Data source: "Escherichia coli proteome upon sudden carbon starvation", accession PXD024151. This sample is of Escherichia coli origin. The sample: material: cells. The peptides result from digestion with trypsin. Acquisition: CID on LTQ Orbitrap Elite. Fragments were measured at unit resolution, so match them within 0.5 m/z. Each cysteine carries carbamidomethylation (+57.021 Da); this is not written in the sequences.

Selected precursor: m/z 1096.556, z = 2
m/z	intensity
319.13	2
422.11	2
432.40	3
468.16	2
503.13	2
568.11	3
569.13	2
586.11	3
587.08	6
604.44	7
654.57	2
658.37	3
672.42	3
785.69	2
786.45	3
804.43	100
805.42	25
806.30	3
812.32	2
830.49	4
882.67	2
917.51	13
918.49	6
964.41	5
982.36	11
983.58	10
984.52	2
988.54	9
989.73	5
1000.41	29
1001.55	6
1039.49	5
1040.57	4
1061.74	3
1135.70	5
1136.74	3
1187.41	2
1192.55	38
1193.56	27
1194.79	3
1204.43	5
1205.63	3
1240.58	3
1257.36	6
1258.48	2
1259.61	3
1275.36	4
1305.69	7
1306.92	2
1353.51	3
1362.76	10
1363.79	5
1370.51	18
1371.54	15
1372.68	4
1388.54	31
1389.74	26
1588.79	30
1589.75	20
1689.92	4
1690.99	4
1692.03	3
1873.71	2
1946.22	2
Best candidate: SNDGETPEGIGFAIPFQLATK
Reliability: 99%
Mods: none
Chemical formula: C98H150N24O33
Calculated mass: 2191.0797 Da
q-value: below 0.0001
Protein: Serine endoprotease DegS (degS, P0AEE4)
Protein positions: 223-243
Species: Escherichia coli
Neutral mass: 2191.097 Da
Stretches of unproven order: S1-E5, P7-E8, P15-Q17, A19-K21
Fragment matches:
y3+	319.13
y4+	432.40
y7+	804.43
y8+	917.51
y9+	988.54
y10+	1135.70
y11+	1192.55
y12+	1305.69
y13+	1362.76
y15+	1588.79
y16+	1689.92
b5+	503.13
b10+	1000.41
b12+	1204.43
b14+	1388.54
y7-H2O+	786.45
b6-H2O+	586.11
b6-NH3+	587.08
b8-H2O+	812.32
b10-H2O+	982.36
b11-H2O+	1039.49
b12-NH3+	1187.41
b13-H2O+	1257.36
b14-H2O+	1370.51
y7+ M+1	805.42
y8+ M+1	918.49
y9+ M+1	989.73
b10+ M+1	1001.55
b11-H2O+ M+1	1040.57
y10+ M+1	1136.74
y11+ M+1	1193.56
y13+ M+1	1363.79
b14+ M+1	1389.74
y15+ M+1	1589.75
y16+ M+1	1690.99